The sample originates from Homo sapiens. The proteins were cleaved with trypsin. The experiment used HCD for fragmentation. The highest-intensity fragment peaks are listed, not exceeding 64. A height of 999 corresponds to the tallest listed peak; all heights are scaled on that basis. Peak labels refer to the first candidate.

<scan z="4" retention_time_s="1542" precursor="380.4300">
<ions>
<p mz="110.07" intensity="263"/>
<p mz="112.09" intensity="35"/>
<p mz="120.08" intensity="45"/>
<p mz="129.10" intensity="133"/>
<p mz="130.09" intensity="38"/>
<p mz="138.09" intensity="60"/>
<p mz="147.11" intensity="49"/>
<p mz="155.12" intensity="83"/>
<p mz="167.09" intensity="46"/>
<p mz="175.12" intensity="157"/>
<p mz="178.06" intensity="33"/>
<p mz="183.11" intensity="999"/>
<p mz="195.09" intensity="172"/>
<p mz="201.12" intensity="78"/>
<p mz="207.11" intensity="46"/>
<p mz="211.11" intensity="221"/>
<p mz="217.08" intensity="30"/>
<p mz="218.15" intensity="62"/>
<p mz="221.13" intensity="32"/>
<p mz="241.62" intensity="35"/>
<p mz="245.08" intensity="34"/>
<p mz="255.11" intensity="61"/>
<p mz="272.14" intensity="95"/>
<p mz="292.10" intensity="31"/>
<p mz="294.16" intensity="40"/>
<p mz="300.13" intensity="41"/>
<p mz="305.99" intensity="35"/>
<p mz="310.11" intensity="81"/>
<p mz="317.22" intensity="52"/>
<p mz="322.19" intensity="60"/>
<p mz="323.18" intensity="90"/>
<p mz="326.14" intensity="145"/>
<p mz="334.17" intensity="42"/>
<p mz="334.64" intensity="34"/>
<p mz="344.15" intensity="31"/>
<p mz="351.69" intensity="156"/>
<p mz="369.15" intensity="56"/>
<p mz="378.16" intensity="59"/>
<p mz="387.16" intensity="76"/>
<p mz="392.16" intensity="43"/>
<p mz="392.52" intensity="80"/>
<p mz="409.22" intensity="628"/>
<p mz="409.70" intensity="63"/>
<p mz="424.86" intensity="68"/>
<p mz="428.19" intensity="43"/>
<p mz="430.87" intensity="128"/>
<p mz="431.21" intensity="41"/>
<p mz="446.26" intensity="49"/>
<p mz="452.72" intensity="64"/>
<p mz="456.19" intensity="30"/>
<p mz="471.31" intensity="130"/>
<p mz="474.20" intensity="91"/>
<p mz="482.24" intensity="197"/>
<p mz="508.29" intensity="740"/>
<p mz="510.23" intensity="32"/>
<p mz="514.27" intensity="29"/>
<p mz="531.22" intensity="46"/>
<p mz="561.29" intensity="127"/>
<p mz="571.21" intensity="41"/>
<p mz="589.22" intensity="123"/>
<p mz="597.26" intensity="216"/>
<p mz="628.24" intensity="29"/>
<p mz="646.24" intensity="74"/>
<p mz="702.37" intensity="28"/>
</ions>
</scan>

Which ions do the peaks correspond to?
110.07 imm(H) | 112.09 imm(R-NH3) | 120.08 imm(F) | 167.09 internal GH-CO | 175.12 y1 | 195.09 internal GH | 201.12 a2 | 211.11 b2-H2O | 241.62 b4-H2O^2 | 272.14 internal DR | 294.16 internal GHV | 310.11 internal DGH | 322.19 y2 | 323.18 y5^2 | 326.14 b3-H2O | 344.15 b3 | 351.69 y6^2 | 387.16 internal DRD | 392.52 y10^3 | 409.22 y3 | 430.87 y11^3 | 452.72 y8^2 | 474.20 internal DRDS | 482.24 b4-H2O | 508.29 y4 | 510.23 y9^2 | 597.26 b5-H2O | 702.37 y6

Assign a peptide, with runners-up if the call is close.
EVDRDSDGHVSFR
How sure: 0.99

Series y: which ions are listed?
y1, y2, y3, y4, y5, y6, y8, y9, y10 and y11.

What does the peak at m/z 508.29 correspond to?
The ion y4 accounts for m/z 508.29: the last 4 residues (VSFR), charge 1+.